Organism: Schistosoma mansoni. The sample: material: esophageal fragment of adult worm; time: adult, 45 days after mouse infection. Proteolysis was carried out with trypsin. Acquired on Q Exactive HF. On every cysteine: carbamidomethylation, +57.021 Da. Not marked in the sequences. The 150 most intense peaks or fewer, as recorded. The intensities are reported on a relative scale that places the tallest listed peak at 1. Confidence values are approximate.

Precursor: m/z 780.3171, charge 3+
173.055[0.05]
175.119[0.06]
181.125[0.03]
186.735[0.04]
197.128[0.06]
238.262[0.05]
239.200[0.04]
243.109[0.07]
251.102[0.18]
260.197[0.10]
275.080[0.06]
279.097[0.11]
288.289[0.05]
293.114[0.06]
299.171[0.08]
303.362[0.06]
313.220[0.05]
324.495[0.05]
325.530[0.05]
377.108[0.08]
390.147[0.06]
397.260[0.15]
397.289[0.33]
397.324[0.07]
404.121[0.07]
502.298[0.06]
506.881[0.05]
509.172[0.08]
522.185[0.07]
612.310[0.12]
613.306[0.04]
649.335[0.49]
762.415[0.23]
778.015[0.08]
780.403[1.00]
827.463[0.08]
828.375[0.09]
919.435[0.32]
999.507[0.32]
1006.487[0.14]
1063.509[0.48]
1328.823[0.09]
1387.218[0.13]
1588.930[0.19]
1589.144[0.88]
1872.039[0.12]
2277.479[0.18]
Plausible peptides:
* YDYENCESSQGDEIM[Oxidation]NQLK - fairly confident
Modifications: oxidation on M15
Chemical formula: C95H143N25O40S2
Theoretical neutral mass: 2337.9366 Da
Share of listed intensity explained: 33%
Cleavages seen: 7 of 18
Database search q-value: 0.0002
Species: Schistosoma mansoni
Observed mass: 2337.929 Da
Order not shown by the fragments: Y1-D2, Y3-Q10, D12-E13, N16-Q17, L18-K19
Fragment matches: 251.102 a2+, 260.197 y2+, 279.097 b2+, 390.147 internal M[Oxidation]NQ, 404.121 internal ENC, 502.298 y4+, 522.185 internal DYEN, 649.335 y5+, 762.415 y6+, 827.463 y7-CH4SO+, 999.507 y9-CH4SO+, 1006.487 y8+, 1063.509 y9+